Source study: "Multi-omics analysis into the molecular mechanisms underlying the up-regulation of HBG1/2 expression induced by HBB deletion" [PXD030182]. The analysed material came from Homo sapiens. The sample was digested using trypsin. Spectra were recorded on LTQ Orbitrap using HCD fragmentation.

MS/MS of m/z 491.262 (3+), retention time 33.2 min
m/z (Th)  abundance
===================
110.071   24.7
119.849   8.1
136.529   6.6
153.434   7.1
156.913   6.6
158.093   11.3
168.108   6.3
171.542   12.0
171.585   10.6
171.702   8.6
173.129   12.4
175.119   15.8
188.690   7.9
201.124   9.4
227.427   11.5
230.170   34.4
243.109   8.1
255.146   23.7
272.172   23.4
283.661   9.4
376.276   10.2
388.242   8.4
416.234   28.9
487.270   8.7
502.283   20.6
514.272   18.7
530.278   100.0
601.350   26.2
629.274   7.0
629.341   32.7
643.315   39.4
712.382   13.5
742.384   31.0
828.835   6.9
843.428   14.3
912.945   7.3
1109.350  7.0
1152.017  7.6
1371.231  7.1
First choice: (tmt)-GENVTVENQPR, 99%
Modifications: a TMT 6/10/11-plex tag on the N-terminus
Monoisotopic mass: 1470.7630 Da
Backbone bonds with an ion: 8 of 10
Precursor neutral mass: 1470.764 Da
Explained peaks:
mz,ion
158.093,y1-NH3
173.129,int VT-CO
175.119,y1
201.124,int VT
230.170,whole tag
243.109,int NQ
255.146,y2-NH3
272.172,y2
388.242,a2
416.234,b2
502.283,a3
514.272,y4
530.278,b3
601.350,a4
629.341,b4
643.315,y5
712.382,b5-H2O
742.384,y6
843.428,y7